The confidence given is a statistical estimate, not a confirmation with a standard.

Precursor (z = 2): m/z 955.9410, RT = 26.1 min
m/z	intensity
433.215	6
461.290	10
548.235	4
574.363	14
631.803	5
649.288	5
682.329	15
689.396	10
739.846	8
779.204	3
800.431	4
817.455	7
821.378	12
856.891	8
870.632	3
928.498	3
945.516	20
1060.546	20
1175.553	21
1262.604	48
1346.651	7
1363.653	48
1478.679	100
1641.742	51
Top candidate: (+27.99)-GLAYDTSDDQQDITRGK - 0.85
Chemical formula: C78H123N23O33; Backbone bonds with an ion: 12 of 16; Neutral mass: 1909.867 Da
Explained peaks: y4 461.290 | y5 574.363 | y6 689.396 | y7 817.455 | y8 945.516 | y9 1060.546 | y10 1175.553 | y11 1262.604 | y11^2 631.803 | y12 1363.653 | y12^2 682.329 | y13 1478.679 | y13^2 739.846 | y14 1641.742 | y14^2 821.378 | y15^2 856.891 | b4 433.215 | b5 548.235 | b6 649.288 | y7-17 800.431 | y8-17 928.498

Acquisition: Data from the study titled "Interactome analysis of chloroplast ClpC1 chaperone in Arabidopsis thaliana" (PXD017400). The sample was sourced from Arabidopsis thaliana. Conditions of this sample: material: rosette leaf, StrepTactin affinity eluate. For digestion, trypsin was used. Instrument used: Q Exactive.